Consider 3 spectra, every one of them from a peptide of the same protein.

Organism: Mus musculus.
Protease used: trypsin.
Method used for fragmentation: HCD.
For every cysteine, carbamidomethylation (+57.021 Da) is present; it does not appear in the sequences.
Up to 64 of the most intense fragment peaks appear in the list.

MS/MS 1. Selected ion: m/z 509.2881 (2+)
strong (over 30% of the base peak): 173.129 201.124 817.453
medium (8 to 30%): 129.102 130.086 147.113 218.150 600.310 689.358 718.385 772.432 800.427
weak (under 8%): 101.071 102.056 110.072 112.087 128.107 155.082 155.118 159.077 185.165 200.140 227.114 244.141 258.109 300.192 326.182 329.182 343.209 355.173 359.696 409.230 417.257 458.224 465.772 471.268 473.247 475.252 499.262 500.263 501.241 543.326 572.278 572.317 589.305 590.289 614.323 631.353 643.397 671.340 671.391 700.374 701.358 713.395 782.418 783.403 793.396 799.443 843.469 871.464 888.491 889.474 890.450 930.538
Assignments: y1 at 147.11, y2 at 218.15, y4 at 475.25, y5 at 631.35, y6 at 718.39, y6 2+ at 359.70, y7 at 817.45, y7 2+ at 409.23, y8 at 930.54, y8 2+ at 465.77, b2 at 201.12, b3 at 300.19, b5 at 543.33, b7 at 800.43, b8 at 871.46, y1-H2O at 129.10, y1-NH3 at 130.09, y2-H2O at 200.14, y3-H2O at 329.18, y4-NH3 at 458.22, y5-NH3 at 614.32, y6-H2O at 700.37, y6-NH3 at 701.36, y7-H2O at 799.44, b7-H2O at 782.42, b7-NH3 at 783.40, a2 at 173.13, a7 at 772.43, a8 at 843.47, internal-SR at 244.14, internal-QE at 258.11, internal-VSR at 343.21, internal-VSRQ at 471.27, internal-SRQE at 501.24, imm. Q at 101.07, imm. E at 102.06, imm. R-NH3 at 112.09
Call: SLVSRQEAK
Reliability: 0.99

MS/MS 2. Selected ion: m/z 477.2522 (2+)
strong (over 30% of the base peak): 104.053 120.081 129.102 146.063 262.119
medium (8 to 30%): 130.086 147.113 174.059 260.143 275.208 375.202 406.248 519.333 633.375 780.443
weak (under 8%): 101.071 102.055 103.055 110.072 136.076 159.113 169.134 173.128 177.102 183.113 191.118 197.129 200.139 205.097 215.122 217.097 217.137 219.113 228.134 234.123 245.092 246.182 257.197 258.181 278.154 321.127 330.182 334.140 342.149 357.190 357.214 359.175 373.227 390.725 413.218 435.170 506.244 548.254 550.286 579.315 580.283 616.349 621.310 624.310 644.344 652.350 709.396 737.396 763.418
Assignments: y1 at 147.11, y2 at 275.21, y3 at 406.25, y4 at 519.33, y5 at 633.38, y6 at 780.44, y6 2+ at 390.73, b1 at 174.06, b2 at 321.13, b3 at 435.17, b4 at 548.25, y1-H2O at 129.10, y1-NH3 at 130.09, y2-H2O at 257.20, y2-NH3 at 258.18, y5-NH3 at 616.35, y6-NH3 at 763.42, a1 at 146.06, internal-NL-CO at 200.14, internal-NL at 228.13, internal-FN-CO at 234.12, internal-MK at 260.14, internal-FN at 262.12, internal-NLM at 359.18, internal-LMK at 373.23, internal-FNL at 375.20, internal-FNLM at 506.24, imm. M at 104.05, imm. F at 120.08
Call: (ac)-MFNLMKK
Reliability: 0.99

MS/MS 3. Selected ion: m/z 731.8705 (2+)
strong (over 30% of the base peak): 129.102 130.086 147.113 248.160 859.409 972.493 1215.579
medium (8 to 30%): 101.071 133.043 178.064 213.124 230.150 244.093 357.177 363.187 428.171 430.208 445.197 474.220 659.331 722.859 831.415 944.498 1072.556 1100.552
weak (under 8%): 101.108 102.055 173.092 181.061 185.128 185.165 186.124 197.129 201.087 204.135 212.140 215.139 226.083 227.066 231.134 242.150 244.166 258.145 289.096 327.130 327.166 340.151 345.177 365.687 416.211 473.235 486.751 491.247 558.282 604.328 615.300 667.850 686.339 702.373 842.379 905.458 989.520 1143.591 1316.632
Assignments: y1 at 147.11, y2 at 248.16, y3 at 363.19, y4 at 491.25, y5 at 604.33, y8 at 905.46, b2 at 289.10, b3 at 445.20, b4 at 558.28, b5 at 659.33, b6 2+ at 365.69, b7 at 859.41, b7 2+ at 430.21, b8 at 972.49, b8 2+ at 486.75, b9 at 1100.55, b10 at 1215.58, b11 at 1316.63, y1-H2O at 129.10, y1-NH3 at 130.09, y2-H2O at 230.15, y2-NH3 at 231.13, y3-H2O at 345.18, y4-H2O at 473.24, y4-NH3 at 474.22, b3-NH3 at 428.17, b6-NH3 2+ at 357.18, b7-NH3 at 842.38, a1 at 133.04, a7 at 831.42, a8 at 944.50, a9 at 1072.56, prec-H2O 2+ at 722.86, internal-TA at 173.09, internal-LT-H2O at 197.13, internal-AE at 201.09, internal-LT at 215.14, internal-LQ at 242.15, internal-QD at 244.09, imm. Q at 101.07, imm. K at 101.11, imm. E at 102.06
Call: CQRLTAELQDTK
Reliability: 0.99

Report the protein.
Unconventional myosin-XVIIIa (Myo18a, Q9JMH9).